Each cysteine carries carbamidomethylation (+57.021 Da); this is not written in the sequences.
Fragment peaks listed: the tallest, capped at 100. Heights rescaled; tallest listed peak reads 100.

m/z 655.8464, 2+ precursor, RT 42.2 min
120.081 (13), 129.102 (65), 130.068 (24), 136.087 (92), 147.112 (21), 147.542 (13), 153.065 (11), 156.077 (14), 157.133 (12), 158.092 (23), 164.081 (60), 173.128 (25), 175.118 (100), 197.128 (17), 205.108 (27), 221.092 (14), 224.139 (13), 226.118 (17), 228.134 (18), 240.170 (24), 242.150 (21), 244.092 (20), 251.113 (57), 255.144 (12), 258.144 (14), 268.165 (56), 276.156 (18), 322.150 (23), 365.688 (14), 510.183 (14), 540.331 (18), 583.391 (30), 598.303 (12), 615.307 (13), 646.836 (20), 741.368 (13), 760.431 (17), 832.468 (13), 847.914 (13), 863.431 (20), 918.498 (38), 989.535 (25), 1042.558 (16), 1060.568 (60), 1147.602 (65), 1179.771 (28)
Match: [+26.0157]-HSAASAAAVAVSSR
Reliability: likely, 75%
Next best: other (long shot, 25%)
Interpreted peaks: {"175.118": "y_1", "760.431": "y_8", "918.498": "y_10", "989.535": "y_11", "1060.568": "y_12", "1147.602": "y_13", "164.081": "b_1", "251.113": "b_2", "322.150": "b_3", "863.431": "b_10", "158.092": "y_1-NH3", "1042.558": "y_12-H2O", "136.087": "a_1", "646.836": "precursor-H2O²⁺", "242.150": "int. AAV", "258.144": "int. AVS"}

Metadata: The biological material was derived from Homo sapiens. Recorded for this sample: strain: OCI-AML5; material: cells. Peptides were generated by digestion with trypsin. Instrument: Q Exactive HF; fragmentation: HCD.